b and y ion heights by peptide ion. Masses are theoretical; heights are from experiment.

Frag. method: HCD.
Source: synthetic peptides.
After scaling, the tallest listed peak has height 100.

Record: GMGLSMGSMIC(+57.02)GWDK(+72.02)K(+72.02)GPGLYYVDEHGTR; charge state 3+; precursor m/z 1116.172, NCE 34
175.119 17 y1
189.069 36 b2
246.091 63 b3
333.188 26 y3
446.207 9 b5
470.247 42 y4
599.290 59 y5
703.839 11 y12 2+
714.317 45 y6
721.301 5 b8
732.349 14 y13 2+
813.385 29 y7
932.465 6 y15 2+
976.448 55 y8
1139.512 67 y9
1252.596 13 y10
1309.617 8 y11
1406.670 65 y12
1463.691 100 y13
1663.807 22 y14

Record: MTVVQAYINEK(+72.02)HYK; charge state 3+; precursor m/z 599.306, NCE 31
147.113 87 y1
233.095 52 b2
310.176 51 y2
324.179 10 y4 2+
332.164 22 b3
431.232 100 b4
447.235 49 y3
502.264 35 y7 2+
559.291 8 b5
583.796 9 y8 2+
619.314 67 y9 2+
647.351 18 y4
683.344 32 y10 2+
732.878 48 y11 2+
776.394 18 y5
782.412 3 y12 2+
793.391 2 b7
825.403 9 b13 2+
832.936 13 y13 2+
890.437 67 y6
1003.521 51 y7
1149.561 4 b10
1166.584 37 y8
1237.621 76 y9
1349.677 4 b11
1365.680 17 y10
1464.748 15 y11

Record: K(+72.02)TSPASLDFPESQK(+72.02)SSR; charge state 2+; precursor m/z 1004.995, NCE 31
175.119 11 y1
262.151 13 y2
302.171 24 b2
349.183 18 y3
389.203 46 b3
510.256 3 b9 2+
549.299 9 y4
557.293 8 b5
623.304 3 b11 2+
644.325 5 b6
677.358 10 y5
683.336 3 y11 2+
730.849 2 b13 2+
757.409 7 b7
764.390 17 y6
810.897 48 y14 2+
854.413 19 y15 2+
872.436 1 b8
893.432 2 y7
904.937 1 y16 2+
990.485 100 y8
1019.504 3 b9
1116.557 1 b10
1137.553 40 y9
1245.600 1 b11
1252.580 44 y10
1365.664 9 y11
1452.697 15 y12
1620.786 32 y14
1707.818 5 y15
1808.866 1 y16

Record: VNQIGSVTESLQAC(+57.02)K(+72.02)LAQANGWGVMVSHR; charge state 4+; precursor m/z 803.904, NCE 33
175.119 26 y1
214.119 25 b2
312.178 17 y2
315.163 5 y5 2+
342.177 82 b3
364.697 1 y6 2+
393.208 11 y7 2+
399.210 61 y3
455.261 24 b4
486.248 4 y8 2+
498.278 29 y4
509.261 2 y14 3+
512.283 7 b5
514.758 5 y9 2+
571.780 6 y10 2+
575.967 1 y15 3+
599.315 9 b6
607.298 13 y11 2+
629.319 64 y5
671.328 9 y12 2+
698.383 14 b7
706.846 37 y13 2+
728.387 17 y6
763.388 25 y14 2+
785.409 100 y7
799.431 6 b8
863.446 19 y15 2+
928.473 6 b9
971.488 29 y8
1000.499 3 y27 3+
1013.499 1 b28 3+
1015.505 10 b10
1028.509 44 y9
1043.010 1 y18 2+
1128.589 5 b11
1142.552 52 y10
1143.068 1 y20 2+
1213.589 54 y11
1243.111 36 b23 2+
1256.648 3 b12
1258.113 2 y22 2+
1327.685 4 b13
1341.648 31 y12
1358.165 2 b25 2+
1412.685 42 y13
1525.769 17 y14
1557.266 2 y28 2+
1725.885 3 y15

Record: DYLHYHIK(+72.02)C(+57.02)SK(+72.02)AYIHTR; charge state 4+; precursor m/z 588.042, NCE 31
175.119 26 y1
207.116 39 y3 2+
263.658 26 y4 2+
276.167 30 y2
279.098 51 b2
345.190 13 y5 2+
380.709 9 y6 2+
392.182 5 b3
413.226 100 y3
415.185 28 b6 2+
471.727 2 b7 2+
480.767 1 y7 2+
524.283 12 y8 2+
526.310 59 y4
529.241 9 b4
571.785 3 b8 2+
604.298 2 y9 2+
646.314 1 b14 3+
689.373 48 y5
692.304 4 b5
760.410 63 y6
829.363 15 b6
830.893 7 b12 2+
942.447 10 b7
960.526 10 y7
1047.558 11 y8
1142.563 6 b8

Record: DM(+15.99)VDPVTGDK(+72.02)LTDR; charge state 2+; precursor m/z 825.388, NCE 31
175.119 21 y1
263.070 100 b2
362.138 22 b3
391.194 2 y3
477.165 22 b4
504.278 1 y4
574.218 3 b5
587.309 22 y10 2+
644.823 6 y11 2+
673.286 4 b6
694.357 2 y12 2+
704.394 37 y5
774.334 1 b7
819.421 2 y6
876.442 14 y7
977.490 50 y8
1076.558 10 y9
1173.611 84 y10
1288.638 19 y11
1387.706 11 y12

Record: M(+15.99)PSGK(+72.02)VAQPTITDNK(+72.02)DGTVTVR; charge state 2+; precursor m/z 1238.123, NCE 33
175.119 30 y1
245.095 20 b2
274.187 13 y2
474.303 15 y4
589.265 24 b5
632.373 69 y6
688.333 22 b6
759.371 13 b7
1061.559 40 y9
1277.633 33 y11
1491.765 12 y13
1588.818 100 y14
1787.913 31 y16

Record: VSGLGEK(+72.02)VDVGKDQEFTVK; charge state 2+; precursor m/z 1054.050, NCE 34
147.113 46 y1
187.108 12 b2
244.129 37 b3
246.181 37 y2
347.229 34 y3
357.213 16 b4
494.297 34 y4
743.393 42 b7
751.398 34 y6
866.425 31 y7
957.489 26 b9
960.999 25 y17 2+
994.520 17 y8
1051.542 100 y9
1113.579 39 b11
1150.610 58 y10
1265.637 88 y11
1364.706 57 y12
1564.822 20 y13

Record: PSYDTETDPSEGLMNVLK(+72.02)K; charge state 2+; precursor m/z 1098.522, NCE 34
147.113 12 y1
185.092 35 b2
347.229 57 y2
348.155 15 b3
460.313 31 y3
463.182 70 b4
559.381 13 y4
564.230 15 b5
673.424 19 y5
693.273 16 b6
794.320 6 b7
804.465 19 y6
909.347 40 b8
974.570 24 y8
1006.400 3 b9
1103.613 7 y9
1190.645 7 y10
1279.496 6 b12
1287.698 100 y11
1392.580 6 b13
1402.725 15 y12
1503.772 14 y13
1632.815 4 y14
1733.863 4 y15

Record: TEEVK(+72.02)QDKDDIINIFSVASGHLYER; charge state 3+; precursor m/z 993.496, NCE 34
175.119 100 y1
231.098 27 b2
304.162 8 y2
330.166 11 b5 2+
459.209 10 b4
467.225 15 y3
861.421 32 y7
932.458 43 y8
1031.527 13 y9
1118.559 35 y10
1260.559 28 b10
1265.627 40 y11
1373.643 19 b11

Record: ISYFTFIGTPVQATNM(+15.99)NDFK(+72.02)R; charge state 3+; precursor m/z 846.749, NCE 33
175.119 100 y1
201.123 35 b2
364.187 11 b3
375.235 35 y2
376.190 14 y5 2+
522.303 56 y3
637.330 36 y4
751.373 57 y5
754.862 26 y12 2+
759.371 20 b6
898.409 19 y6
1012.452 44 y7
1113.499 53 y8
1184.536 64 y9
1312.595 42 y10

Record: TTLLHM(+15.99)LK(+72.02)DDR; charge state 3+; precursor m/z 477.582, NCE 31
203.103 49 b2
283.668 2 b5 2+
290.146 100 y2
303.148 5 y4 2+
316.187 4 b3
359.690 2 y5 2+
405.173 37 y3
413.728 1 b7 2+
433.208 3 y6 2+
501.737 70 y7 2+
558.279 61 y8 2+
566.330 21 b5
605.289 33 y4
614.821 73 y9 2+
665.345 47 y10 2+
718.373 33 y5
826.449 5 b7
865.408 26 y6
1002.467 12 y7
1026.565 2 b8
1115.551 1 y8